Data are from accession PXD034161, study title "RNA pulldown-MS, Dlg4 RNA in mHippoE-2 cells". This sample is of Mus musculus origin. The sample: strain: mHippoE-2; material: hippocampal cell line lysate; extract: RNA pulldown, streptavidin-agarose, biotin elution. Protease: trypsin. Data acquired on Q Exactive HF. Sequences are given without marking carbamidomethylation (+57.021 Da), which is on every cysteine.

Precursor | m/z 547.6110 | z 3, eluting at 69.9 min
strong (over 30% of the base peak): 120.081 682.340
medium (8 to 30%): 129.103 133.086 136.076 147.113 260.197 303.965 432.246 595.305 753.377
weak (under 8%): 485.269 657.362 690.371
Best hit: LNEGVVEFASYGDLK - probable, 90%
Formula: C74H113N17O25
Calculated monoisotopic mass: 1639.8094 Da
Explained intensity: 85%
Backbone bonds with an ion: 6 of 14
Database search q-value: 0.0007
Neutral mass: 1639.811 Da
Residues whose order the peaks leave open: L1-F8, G12-D13
Peak assignments:
120.08 → F immonium
129.10 → y1-H2O
136.08 → Y immonium
147.11 → y1
260.20 → y2
432.25 → y4
595.31 → y5
682.34 → y6
753.38 → y7